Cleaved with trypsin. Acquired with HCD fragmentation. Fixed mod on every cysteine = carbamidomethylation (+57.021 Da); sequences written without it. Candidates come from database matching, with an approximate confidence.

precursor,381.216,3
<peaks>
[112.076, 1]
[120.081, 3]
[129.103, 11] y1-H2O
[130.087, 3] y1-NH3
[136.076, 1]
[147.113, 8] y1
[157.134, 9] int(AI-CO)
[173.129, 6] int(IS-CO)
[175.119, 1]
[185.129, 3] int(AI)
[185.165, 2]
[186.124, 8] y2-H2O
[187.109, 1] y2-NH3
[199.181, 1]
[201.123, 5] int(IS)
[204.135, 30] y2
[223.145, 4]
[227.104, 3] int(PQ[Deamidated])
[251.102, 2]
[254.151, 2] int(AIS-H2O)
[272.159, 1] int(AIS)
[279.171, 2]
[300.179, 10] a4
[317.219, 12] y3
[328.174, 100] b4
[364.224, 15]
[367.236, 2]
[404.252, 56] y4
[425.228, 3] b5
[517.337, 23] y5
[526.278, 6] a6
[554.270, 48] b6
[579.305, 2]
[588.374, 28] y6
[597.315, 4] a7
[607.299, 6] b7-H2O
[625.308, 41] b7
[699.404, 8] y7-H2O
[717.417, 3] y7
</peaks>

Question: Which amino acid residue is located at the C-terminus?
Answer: Lysine (K).

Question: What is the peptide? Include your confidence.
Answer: {"RGGGPQ[Deamidated]AISIGK": "99%"}

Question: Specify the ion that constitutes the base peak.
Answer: m/z 328.174 corresponds to b4, i.e. the first 4 residues (RGGG), charge 1+.

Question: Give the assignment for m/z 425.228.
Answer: Ion: b5. m/z: 425.228. Corresponds to the first 5 residues (RGGGP), charge 1+.

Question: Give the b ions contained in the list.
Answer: b4, b5, b6 and b7.